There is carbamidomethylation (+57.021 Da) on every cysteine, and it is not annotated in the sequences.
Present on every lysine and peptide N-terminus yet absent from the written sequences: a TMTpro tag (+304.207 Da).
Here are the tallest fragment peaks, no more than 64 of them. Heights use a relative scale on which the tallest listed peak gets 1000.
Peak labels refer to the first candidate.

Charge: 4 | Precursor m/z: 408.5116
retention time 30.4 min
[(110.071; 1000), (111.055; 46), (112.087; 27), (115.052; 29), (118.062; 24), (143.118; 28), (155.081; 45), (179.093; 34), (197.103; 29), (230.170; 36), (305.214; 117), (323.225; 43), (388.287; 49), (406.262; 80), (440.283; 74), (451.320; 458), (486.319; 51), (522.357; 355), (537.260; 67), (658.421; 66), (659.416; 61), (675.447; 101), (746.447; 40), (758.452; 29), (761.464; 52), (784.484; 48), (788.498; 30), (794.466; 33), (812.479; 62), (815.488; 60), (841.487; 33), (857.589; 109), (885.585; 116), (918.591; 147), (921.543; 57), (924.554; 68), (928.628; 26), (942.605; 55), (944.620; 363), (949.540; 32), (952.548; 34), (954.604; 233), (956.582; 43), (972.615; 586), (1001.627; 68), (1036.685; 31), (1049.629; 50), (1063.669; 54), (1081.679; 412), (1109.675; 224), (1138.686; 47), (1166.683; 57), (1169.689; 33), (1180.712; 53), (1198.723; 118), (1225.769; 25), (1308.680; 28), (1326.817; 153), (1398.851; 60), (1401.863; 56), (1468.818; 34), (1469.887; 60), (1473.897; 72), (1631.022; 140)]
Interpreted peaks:
mz,ion
110.07,imm H
112.09,imm R-NH3
305.21,intact tag
406.26,b1
451.32,y1
522.36,y2
658.42,b3-NH3
659.42,y3
675.45,b3
746.45,y4
857.59,a5
885.59,b5
944.62,a6
954.60,b6-H2O
956.58,y6
972.62,b6
1081.68,a7
1109.68,b7
1180.71,b8
1225.77,y8
1631.02,parent
Match: TLRPLSHAK
Est. probability: 99%
Chemical formula: C61[13C]14H129N17[15N]4O18
Calculated mass: 1630.0176 Da
Bonds covered: 6 of 8
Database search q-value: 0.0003
Precursor neutral mass: 1630.017 Da

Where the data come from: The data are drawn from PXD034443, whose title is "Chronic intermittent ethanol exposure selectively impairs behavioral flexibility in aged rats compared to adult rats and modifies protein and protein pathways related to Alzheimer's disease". The biological source of the sample is Rattus norvegicus. Conditions of this sample: material: hippocampus; time: aged (70 weeks old at start); tmt mix: ethanol gavage and water gavage rats; fraction: 18. Digestion protease: trypsin. MS/MS acquired on Q Exactive HF.